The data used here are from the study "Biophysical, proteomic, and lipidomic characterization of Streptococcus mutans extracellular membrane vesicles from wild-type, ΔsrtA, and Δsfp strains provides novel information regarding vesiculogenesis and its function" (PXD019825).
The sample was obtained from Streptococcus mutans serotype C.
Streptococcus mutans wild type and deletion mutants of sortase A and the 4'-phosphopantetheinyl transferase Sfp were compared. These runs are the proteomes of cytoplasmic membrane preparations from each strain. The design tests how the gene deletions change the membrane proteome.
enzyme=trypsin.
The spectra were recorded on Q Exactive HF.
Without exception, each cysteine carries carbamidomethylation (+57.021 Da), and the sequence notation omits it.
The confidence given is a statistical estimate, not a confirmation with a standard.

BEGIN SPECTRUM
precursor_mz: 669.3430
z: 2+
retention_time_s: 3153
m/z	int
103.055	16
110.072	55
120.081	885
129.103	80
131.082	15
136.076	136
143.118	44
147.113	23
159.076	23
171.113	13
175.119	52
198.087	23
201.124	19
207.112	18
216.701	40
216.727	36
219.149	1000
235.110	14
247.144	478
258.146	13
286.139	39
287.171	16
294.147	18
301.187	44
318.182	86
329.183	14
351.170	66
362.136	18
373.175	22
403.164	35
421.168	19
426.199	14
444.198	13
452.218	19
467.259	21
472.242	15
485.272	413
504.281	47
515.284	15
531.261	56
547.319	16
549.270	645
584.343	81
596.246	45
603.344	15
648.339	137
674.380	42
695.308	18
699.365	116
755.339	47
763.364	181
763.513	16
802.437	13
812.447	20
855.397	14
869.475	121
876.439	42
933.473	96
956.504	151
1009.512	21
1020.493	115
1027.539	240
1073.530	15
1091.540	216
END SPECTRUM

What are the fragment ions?
147.113 y1, 294.147 y2, 351.170 y3, 452.218 y4, 549.270 y5, 648.339 y6, 763.364 y7, 876.439 y8, 933.473 y9, 1020.493 y10, 1091.540 y11, 247.144 b2, 318.182 b3, 129.103 y1-H2O, 287.171 y3-CH4SO, 485.272 y5-CH4SO, 531.261 y5-H2O, 584.343 y6-CH4SO, 699.365 y7-CH4SO, 373.175 y7-H2O²⁺, 812.447 y8-CH4SO, 869.475 y9-CH4SO, 956.504 y10-CH4SO, 1027.539 y11-CH4SO, 1073.530 y11-H2O, 219.149 a2, 131.082 internal AS-CO, 143.118 internal VA-CO, 159.076 internal AS, 171.113 internal VA, 258.146 internal VAS, 286.139 internal GID, 329.183 internal ASGI, 403.164 internal PTGM[Oxidation], 120.081 F immonium

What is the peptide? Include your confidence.
FVASGIDVPTGM[Oxidation]K, very high

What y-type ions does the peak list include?
y1, y2, y3, y4, y5, y6, y7, y8, y9, y10 and y11.

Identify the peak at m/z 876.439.
At m/z 876.439: y8, corresponding to the last 8 residues (IDVPTGMK), charge 1+.

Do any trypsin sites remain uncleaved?
No site was missed.

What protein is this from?
Phospho-2-dehydro-3-deoxyheptonate aldolase (IGS65_009270, A0AAX1K274), residues 169 to 181; the same sequence is also encoded elsewhere (other genes: 1).